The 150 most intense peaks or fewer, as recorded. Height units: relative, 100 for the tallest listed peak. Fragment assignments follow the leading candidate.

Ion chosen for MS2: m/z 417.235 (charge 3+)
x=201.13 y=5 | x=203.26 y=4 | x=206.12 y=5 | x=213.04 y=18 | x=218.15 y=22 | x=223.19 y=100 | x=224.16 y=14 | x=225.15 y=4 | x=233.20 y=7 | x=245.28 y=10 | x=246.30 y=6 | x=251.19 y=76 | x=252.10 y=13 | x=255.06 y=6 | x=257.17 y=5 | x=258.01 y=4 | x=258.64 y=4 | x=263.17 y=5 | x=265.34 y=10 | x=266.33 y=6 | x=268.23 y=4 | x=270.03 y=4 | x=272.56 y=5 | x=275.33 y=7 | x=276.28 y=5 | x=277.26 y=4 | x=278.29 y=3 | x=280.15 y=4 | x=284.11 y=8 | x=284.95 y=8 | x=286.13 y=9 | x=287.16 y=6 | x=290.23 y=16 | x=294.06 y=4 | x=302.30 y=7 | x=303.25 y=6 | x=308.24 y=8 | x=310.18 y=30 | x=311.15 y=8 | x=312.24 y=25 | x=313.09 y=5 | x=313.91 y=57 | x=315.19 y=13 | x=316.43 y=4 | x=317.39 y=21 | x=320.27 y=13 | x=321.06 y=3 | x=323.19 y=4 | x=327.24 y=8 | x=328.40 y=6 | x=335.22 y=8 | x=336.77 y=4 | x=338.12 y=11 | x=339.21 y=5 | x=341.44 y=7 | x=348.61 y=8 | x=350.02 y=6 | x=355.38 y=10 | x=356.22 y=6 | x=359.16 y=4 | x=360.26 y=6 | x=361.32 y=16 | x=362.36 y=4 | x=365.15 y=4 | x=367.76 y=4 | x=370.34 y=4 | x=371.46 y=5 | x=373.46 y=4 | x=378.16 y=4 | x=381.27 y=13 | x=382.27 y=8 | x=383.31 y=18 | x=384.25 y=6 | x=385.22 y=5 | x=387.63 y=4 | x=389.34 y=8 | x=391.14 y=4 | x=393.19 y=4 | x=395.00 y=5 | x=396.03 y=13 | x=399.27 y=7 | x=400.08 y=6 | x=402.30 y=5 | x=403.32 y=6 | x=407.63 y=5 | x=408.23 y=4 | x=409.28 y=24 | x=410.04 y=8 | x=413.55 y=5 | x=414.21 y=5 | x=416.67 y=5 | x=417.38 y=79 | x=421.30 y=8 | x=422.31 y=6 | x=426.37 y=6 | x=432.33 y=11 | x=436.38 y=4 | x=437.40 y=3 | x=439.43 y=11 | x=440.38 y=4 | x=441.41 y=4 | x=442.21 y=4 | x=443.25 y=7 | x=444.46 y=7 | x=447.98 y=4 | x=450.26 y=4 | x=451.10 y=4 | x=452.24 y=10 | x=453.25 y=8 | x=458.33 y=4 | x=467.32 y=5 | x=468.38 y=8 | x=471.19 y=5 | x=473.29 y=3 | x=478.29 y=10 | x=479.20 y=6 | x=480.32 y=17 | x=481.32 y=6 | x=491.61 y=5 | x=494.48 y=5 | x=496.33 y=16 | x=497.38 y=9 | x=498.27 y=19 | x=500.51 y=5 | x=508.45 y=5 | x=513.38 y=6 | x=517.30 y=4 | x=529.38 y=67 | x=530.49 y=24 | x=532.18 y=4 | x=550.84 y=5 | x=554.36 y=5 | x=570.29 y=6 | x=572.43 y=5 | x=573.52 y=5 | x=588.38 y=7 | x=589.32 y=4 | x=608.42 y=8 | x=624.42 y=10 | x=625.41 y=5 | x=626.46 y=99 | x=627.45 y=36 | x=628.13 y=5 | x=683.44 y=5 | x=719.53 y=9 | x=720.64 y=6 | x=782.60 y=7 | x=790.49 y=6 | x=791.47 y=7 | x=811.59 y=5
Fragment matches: a2+ 223.19 | y6+ 626.46 | b2+ 251.19 | y5+ 529.38 | y6++ 313.91 | y6+ isotope 627.45 | a3+ 310.18 | y5+ isotope 530.49 | y2+ 218.15 | y3+ 317.39 | b5+ 496.33 | b7++ 361.32 | b3-H2O+ 320.27 | b4+ 439.43 | y4+ 432.33 | b6+ 624.42 | b5-H2O+ 478.29 | y5++ or y8-H2O+++ 265.34 | b6+ isotope 625.41 | b4+ isotope 440.38
Best candidate: HISTGKPPDVAK
Probability: 99%
PTMs: none | Intensity explained: 41% | Cleavages seen: 8 of 11 | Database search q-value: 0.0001 | Observed mass: 1248.683 Da | Order taken from the database: H1-I2, S3-T4, A11-K12

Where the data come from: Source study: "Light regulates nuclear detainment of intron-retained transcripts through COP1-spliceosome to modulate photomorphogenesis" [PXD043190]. The sample was prepared from Arabidopsis thaliana. The sample: genotype: DCS4 overexpression (Flag tag); treatment: immunoprecipitation bait DCS4 (Flag tag). Protease used: trypsin. Setup: Orbitrap Fusion, HCD. Fragment masses are of low resolution, good to about 0.5 m/z.